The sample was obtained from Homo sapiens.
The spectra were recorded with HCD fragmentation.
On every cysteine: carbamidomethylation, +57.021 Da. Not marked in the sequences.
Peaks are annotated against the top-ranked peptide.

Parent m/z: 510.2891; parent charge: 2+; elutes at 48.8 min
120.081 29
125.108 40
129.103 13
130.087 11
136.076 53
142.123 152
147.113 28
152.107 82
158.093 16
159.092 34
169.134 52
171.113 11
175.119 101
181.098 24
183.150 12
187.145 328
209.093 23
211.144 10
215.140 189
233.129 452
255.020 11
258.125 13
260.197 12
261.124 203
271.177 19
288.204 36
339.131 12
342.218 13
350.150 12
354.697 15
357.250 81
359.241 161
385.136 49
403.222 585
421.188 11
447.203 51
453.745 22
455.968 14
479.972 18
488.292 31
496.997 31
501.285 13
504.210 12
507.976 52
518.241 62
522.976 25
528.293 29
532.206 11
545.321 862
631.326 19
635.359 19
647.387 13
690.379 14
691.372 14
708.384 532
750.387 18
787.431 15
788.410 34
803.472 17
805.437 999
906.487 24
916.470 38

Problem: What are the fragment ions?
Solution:
  175.119 y1
  288.204 y2
  359.241 y3
  545.321 y4
  708.384 y5
  354.697 y5^2+
  805.437 y6
  403.222 y6^2+
  906.487 y7
  453.745 y7^2+
  215.140 b2
  158.093 y1-NH3
  271.177 y2-NH3
  342.218 y3-NH3
  528.293 y4-NH3
  788.410 y6-NH3
  187.145 a2
  501.285 parent-H2O^2+
  233.129 internal PY-CO
  258.125 internal WA
  261.124 internal PY
  350.150 internal YW
  421.188 internal YWA
  447.203 internal PYW
  518.241 internal PYWA
  631.326 internal PYWAL
  136.076 imm. Y
  159.092 imm. W

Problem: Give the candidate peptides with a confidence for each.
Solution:
#1 LTPYWALR [secure]

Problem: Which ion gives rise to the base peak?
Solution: The peak at m/z 805.437 is y6: the last 6 residues (PYWALR), charge 1+.

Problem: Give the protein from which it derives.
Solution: Protein FAM234B (FAM234B, A2RU67), residues 416 to 423.